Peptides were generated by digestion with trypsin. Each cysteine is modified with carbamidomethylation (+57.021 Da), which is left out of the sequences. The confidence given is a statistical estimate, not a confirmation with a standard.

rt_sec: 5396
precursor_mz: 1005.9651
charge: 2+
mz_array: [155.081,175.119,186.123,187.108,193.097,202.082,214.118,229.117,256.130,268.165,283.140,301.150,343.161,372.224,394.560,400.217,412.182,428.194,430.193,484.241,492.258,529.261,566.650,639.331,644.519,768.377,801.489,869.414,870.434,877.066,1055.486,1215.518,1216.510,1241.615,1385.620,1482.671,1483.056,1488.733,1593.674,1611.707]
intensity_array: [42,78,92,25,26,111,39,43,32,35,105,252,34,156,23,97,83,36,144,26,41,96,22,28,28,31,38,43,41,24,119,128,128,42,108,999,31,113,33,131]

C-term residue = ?
Arginine [R].

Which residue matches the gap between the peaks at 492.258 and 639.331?
Gap of 147.073 observed, consistent with residue mass 147.068 for phenylalanine (F).

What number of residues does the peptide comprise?
Residues: 18.

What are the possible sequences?
#1 VSNVEPGLCGETEFSMVR (prob. 99%)

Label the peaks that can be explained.
ion	m/z
PG internal	155.08
y1	175.12
NV-CO internal	186.12
b2	187.11
SN internal	202.08
NV internal	214.12
VE internal	229.12
PGL internal	268.17
b3-H2O	283.14
b3	301.15
NVE internal	343.16
a4	372.22
b4	400.22
PGLC internal	428.19
SNVE internal	430.19
y4	492.26
b5	529.26
y5	639.33
y6	768.38
y7	869.41
y9	1055.49
y10	1215.52
y12	1385.62
y13	1482.67
y14-H2O	1593.67
y14	1611.71

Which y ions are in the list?
y1, y4, y5, y6, y7, y9, y10, y12, y13 and y14.

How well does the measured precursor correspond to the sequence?
We calculate m/z 1005.9666, so the error is -1.5 ppm.

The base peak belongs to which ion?
m/z 1482.671 is labelled y13, which refers to the last 13 residues (PGLCGETEFSMVR), charge 1+.

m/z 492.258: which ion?
m/z 492.258 corresponds to y4, i.e. the last 4 residues (SMVR), charge 1+.